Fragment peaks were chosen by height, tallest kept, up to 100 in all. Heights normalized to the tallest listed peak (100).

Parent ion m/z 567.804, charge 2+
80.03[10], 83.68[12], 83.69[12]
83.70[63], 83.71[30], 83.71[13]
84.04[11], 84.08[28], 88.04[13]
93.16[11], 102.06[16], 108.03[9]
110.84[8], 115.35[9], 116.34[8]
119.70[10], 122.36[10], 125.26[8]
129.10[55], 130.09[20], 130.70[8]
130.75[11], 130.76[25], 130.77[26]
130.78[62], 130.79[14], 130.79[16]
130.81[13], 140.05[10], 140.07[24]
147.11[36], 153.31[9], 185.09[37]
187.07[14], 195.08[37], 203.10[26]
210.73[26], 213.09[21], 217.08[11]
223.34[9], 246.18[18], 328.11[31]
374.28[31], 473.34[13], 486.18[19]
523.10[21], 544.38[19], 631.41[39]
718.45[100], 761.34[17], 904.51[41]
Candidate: ETDASSAVKVK
ID confidence: 99%
Other possibilities: nothing close
Elemental formula: C47H83N13O19
Calculated monoisotopic mass: 1133.5928 Da
Explained intensity: 49%
Source protein: TAR DNA-binding protein 43 (TARDBP, Q13148)
Residues: 87-97
Organism: Homo sapiens
Marked peaks:
84.04,immonium E-H2O
84.08,immonium K-NH3
88.04,immonium D
102.06,a1
129.10,y1-H2O
130.09,y1-NH3
147.11,y1
203.10,a2
213.09,b2-H2O
246.18,y2
328.11,b3-H2O
374.28,y3
473.34,y4
486.18,b5-H2O
544.38,y5
631.41,y6
718.45,y7
761.34,b8
904.51,y9

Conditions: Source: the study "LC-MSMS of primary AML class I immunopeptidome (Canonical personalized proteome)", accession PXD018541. The sample analysed here came from Homo sapiens. Conditions of this sample: material: leukemic blasts; clinical group: acute myeloid leukemia; extract: MHC class I peptides. There was no protease digestion in this experiment. Which instrument? Q Exactive HF.